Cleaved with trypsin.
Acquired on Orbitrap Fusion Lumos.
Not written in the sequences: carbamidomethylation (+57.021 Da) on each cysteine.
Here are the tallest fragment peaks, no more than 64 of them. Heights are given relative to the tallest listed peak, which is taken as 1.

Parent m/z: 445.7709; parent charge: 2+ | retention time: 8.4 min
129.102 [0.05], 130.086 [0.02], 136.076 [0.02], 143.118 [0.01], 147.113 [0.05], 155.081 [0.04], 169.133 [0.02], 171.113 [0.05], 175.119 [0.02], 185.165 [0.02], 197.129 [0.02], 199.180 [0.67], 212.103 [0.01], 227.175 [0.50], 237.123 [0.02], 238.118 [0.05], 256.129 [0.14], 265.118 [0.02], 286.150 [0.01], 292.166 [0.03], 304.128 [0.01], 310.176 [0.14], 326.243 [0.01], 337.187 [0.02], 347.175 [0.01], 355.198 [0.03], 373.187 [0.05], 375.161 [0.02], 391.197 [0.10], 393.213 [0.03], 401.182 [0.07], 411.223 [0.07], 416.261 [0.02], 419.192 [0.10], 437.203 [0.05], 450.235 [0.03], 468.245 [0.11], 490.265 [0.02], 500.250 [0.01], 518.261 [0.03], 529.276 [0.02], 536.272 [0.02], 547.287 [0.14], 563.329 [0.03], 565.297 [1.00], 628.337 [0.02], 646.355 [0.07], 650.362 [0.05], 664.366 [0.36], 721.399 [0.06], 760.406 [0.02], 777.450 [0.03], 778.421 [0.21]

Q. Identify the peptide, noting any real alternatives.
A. LLVPGTYK 0.99

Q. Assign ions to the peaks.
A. 565.30: y(5), 199.18: a(2), 227.18: b(2), 664.37: y(6), 310.18: y(2), 256.13: internal PGT, 547.29: y(5)-H2O, 468.25: y(4), 419.19: internal PGTY, 411.22: y(3), 646.36: y(6)-H2O, 147.11: y(1), 238.12: internal PGT-H2O, 129.10: y(1)-H2O, 155.08: internal PG, 777.45: y(7), 393.21: y(3)-H2O, 450.24: y(4)-H2O, 292.17: y(2)-H2O, 355.20: internal VPGT, 237.12: internal TY-CO, 136.08: imm. Y, 169.13: internal VP-CO, 130.09: y(1)-NH3, 265.12: internal TY, 197.13: internal VP, 326.24: b(3)

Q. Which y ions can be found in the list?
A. y1, y2, y3, y4, y5, y6 and y7.

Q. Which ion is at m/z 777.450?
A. It is y(7) at m/z 777.450: the last 7 residues (LVPGTYK), charge 1+.

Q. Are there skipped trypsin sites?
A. None.

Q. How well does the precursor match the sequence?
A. Theoretical m/z = 445.7709, thus error = -0.1 ppm.